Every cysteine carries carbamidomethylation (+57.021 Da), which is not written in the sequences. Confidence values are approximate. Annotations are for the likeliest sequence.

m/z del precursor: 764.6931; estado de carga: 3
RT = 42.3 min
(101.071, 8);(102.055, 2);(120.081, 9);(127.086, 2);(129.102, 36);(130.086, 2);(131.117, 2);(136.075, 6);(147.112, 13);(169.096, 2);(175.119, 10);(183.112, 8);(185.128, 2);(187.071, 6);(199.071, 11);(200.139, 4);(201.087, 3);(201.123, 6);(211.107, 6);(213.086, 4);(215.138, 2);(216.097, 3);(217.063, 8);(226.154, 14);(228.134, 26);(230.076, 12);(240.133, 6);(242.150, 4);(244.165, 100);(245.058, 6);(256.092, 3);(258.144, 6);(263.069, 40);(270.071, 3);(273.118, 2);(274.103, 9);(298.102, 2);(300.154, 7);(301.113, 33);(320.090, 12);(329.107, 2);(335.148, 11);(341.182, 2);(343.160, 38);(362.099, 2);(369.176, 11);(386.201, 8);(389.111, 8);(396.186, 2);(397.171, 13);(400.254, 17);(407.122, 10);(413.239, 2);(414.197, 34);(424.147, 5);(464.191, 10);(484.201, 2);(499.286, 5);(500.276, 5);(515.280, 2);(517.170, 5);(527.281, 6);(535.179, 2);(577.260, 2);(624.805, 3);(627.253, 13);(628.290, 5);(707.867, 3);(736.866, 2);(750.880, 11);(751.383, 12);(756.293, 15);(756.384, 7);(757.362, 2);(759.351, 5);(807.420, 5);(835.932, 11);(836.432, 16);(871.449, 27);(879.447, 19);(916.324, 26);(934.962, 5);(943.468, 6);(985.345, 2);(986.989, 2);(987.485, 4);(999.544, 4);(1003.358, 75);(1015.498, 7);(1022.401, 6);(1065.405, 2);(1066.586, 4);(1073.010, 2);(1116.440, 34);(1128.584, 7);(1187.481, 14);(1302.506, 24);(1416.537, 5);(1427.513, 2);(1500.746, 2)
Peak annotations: y1 = 147.112 | y2 = 244.165 | y4 = 400.254 | y5 = 515.280 | y5²⁺ = 258.144 | y9 = 871.449 | y10 = 999.544 | y10²⁺ = 500.276 | y11 = 1128.584 | y15 = 1500.746 | y15²⁺ = 750.880 | y16²⁺ = 807.420 | y17²⁺ = 835.932 | y18²⁺ = 879.447 | y19²⁺ = 943.468 | y20²⁺ = 986.989 | y21²⁺ = 1015.498 | y22²⁺ = 1073.010 | b2 = 263.069 | b3 = 320.090 | b4 = 407.122 | b5 = 535.179 | b11 = 1065.405 | y1-H2O = 129.102 | y1-NH3 = 130.086 | y2-H2O = 226.154 | y6-NH3²⁺ = 300.154 | y8-H2O = 756.384 | y19-NH3²⁺ = 934.962 | b2-CH4SO = 199.071 | b2-H2O = 245.058 | b3-CH4SO = 256.092 | b4-H2O = 389.111 | b5-H2O = 517.170 | int. GSQ = 273.118 | int. SAD = 274.103 | int. DGVP = 369.176 | int. QSGI = 386.201 | immonium Q = 101.071 | immonium E = 102.055 | y15²⁺ 13C = 751.383 | y17²⁺ 13C = 836.432 | y20²⁺ 13C = 987.485
Candidates:
#1 M(ox)DGSQSGISADVEKPSATDGVPK | 99%
Modifications: oxidation on M1 | Share of listed intensity explained: 47% | Protein: Sal-like protein 4 (SALL4, Q9UJQ4) | Protein's organism: Homo sapiens | Observed mass: 2291.057 Da | Order not shown by the fragments: S9-D11, P15-T18, G20-V21

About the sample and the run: organism=Homo sapiens. The sample: method: strong cation exchange fractionation; extract: strong cation exchange peptide fraction; fraction: SCX fraction 3. Proteins were digested with trypsin. Fragmented by HCD.